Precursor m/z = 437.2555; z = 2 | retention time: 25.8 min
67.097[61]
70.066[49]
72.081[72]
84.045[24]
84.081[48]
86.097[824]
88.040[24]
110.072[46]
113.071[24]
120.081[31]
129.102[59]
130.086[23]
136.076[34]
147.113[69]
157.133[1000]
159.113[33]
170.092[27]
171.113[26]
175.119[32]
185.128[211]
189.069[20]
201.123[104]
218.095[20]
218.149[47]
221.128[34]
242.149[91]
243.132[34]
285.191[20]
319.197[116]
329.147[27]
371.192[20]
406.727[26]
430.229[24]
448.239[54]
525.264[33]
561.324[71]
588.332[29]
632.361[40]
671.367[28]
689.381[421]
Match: ALGALETAK (prob. 99%)
Mods: none
Calculated mass: 872.4967 Da
Intensity explained: 84%
Bonds covered: 7 of 8
Source protein: Uncharacterized protein (TGGT1_268835, S7V493)
Taxon: Toxoplasma gondii
Residues whose order the peaks leave open: A1-L2
Assignments:
y1 +K 147.11
y2 +A 218.15
y3 +T 319.20
y4 +E 448.24
y5 +L 561.32
y6 +A 632.36
y7 +G 689.38
b2 +AL 185.13
b3 +G 242.15
y1-H2O 129.10
y1-NH3 130.09
y2-NH3 201.12
y4-H2O 430.23
y7-H2O 671.37
a2 157.13
int LG 171.11
int LE 243.13
int GALE 371.19
immonium E-H2O 84.05
immonium K-NH3 84.08
immonium L/I 86.10

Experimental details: The specimen is from Toxoplasma gondii GT1. Enzyme: trypsin. The mass spectrometer used for acquisition was Q Exactive Plus.